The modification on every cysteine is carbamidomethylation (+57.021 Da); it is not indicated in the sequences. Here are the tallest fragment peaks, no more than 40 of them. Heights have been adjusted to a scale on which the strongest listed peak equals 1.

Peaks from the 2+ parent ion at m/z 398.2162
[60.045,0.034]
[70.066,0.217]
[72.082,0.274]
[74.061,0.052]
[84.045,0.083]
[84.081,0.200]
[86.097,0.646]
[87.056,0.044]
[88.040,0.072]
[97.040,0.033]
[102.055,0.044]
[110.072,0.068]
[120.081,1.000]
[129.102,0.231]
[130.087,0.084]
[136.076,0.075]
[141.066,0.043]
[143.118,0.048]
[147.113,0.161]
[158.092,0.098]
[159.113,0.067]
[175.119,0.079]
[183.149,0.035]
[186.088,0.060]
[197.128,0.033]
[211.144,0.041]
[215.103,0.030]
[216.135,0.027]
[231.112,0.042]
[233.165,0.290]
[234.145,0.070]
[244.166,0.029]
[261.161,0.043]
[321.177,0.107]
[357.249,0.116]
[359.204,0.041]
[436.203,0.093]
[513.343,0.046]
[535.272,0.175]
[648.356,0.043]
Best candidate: FLVDSSK
Certainty: 99%
Calculated mass: 794.4174 Da
Precursor error: +0.5 ppm
Intensity explained: 72%
Bonds covered: 6 of 6
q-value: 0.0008
Source protein: Probable glutathione peroxidase 8 (GPX8, Q8TED1)
Position in protein: 153-159
Taxon: Homo sapiens
Observed mass: 794.418 Da
Order not shown by the fragments: none
Assigned peaks: 120.081 -> F immonium, 86.097 -> L/I immonium, 233.165 -> a2, 72.082 -> V immonium, 129.102 -> y1-H2O, 84.081 -> K-NH3 immonium, 535.272 -> y5, 147.113 -> y1, 321.177 -> y3, 436.203 -> y4, 130.087 -> y1-NH3, 88.040 -> D immonium, 234.145 -> y2, 261.161 -> b2, 648.356 -> y6, 60.045 -> S immonium, 215.103 -> internal VD, 216.135 -> y2-H2O

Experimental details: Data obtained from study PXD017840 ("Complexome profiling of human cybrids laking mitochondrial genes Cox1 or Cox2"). Organism: Homo sapiens. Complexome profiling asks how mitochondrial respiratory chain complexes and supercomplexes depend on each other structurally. Sample conditions: run type: fraction series; strain: 143B osteosarcoma-derived cybrid; genotype: lacking mitochondrial MT-CO1 (Cox1); extract: blue-native gel slice, in-gel tryptic digest; fraction: 31. The peptides come from proteins digested with trypsin. Spectra from Q Exactive, fragmentation method HCD.